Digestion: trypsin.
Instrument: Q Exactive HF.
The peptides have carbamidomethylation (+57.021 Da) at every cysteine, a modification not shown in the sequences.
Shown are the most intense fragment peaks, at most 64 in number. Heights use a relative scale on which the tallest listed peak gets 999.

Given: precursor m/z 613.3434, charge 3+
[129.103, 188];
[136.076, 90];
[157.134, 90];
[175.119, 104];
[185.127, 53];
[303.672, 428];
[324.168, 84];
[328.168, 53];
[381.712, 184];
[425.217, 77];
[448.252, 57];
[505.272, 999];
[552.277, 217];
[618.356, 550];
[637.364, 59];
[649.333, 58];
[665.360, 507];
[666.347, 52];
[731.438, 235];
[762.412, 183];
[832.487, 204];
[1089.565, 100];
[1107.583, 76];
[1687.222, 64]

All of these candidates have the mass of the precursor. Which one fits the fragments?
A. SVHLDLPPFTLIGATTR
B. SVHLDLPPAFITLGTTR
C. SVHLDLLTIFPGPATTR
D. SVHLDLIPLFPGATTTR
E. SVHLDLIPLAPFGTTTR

SVHLDLPPFTLIGATTR, listed as A. Counting the matched b and y ions gives 12 for A, 6 for B, 5 for C, 4 for D and 4 for E.

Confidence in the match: 99%
Explained peaks: y1 at 175.119; b3 at 324.168; b7 2+ at 381.712; y4 at 448.252; y5 at 505.272; b5 at 552.277; y6 at 618.356; a6 at 637.364; b6 at 665.360; y7 at 731.438; b7 at 762.412; y8 at 832.487; b10-H2O at 1089.565; b10 at 1107.583